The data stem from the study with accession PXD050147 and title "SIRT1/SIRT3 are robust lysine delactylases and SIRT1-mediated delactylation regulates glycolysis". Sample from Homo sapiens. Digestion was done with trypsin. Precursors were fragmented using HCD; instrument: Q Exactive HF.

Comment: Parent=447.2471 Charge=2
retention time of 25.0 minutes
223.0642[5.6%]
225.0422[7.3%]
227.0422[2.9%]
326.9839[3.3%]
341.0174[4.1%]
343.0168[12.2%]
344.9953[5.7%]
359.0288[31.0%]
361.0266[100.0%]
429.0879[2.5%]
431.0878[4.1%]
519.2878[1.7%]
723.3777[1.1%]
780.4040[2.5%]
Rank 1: LGGFGSK[Lactyl]R
Confidence: very low
Observed mass: 892.480 Da
Ions assigned:
223.0642[5.6%] none
225.0422[7.3%] none
227.0422[2.9%] none
326.9839[3.3%] none
341.0174[4.1%] none
343.0168[12.2%] none
344.9953[5.7%] none
359.0288[31.0%] none
361.0266[100.0%] none
429.0879[2.5%] none
431.0878[4.1%] none
519.2878[1.7%] y4
723.3777[1.1%] y6
780.4040[2.5%] y7